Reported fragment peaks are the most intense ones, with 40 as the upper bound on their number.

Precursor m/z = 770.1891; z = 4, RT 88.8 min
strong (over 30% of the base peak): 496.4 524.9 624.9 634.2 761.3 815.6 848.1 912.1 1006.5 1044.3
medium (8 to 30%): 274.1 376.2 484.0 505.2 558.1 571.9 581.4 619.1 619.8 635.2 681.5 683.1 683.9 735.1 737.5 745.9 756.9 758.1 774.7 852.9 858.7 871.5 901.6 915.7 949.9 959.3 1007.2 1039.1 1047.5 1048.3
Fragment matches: y1 (376.2), y2 (505.2), y3 (634.2), y4(2+) (496.4), y5(2+) (524.9), y6(2+) (581.4), y7(2+) (624.9), y8(2+) (681.5), y9(2+) (745.9), y11(2+) (848.1), y12(2+) (912.1), y15(2+) (1047.5), b3 (558.1), b6 (871.5), b14(2+) (858.7), b15(2+) (915.7), b18(2+) (1044.3), b12-18(2+) (756.9), b16-18(2+) (949.9), b17-18(2+) (1006.5), b16(2+) or y13-18(2+) (959.3), y3 iso1 (635.2)
Sequence: [+229.1629]-QLSPESLGTLQFGELSLGK[+229.1629]EEK[+229.1629] (prob. 0.99)
Modifications: a TMT 6/10/11-plex tag on the N-terminus, a TMT 6/10/11-plex tag on K19 and a TMT 6/10/11-plex tag on K22; Molecular formula: C129[13C]12H232N29[15N]3O43; Calculated mass: 3076.7265 Da; Backbone bonds with an ion: 14 of 21; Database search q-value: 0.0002; Protein: Microtubule-associated protein 1A (Map1a, Q9QYR6); Neutral mass: 3076.727 Da

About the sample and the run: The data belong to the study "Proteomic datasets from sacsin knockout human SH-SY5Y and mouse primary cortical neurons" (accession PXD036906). The sample was sourced from Mus musculus. Digested with trypsin. Method used for fragmentation: CID. The fragment scans are low resolution (about ±0.5 m/z).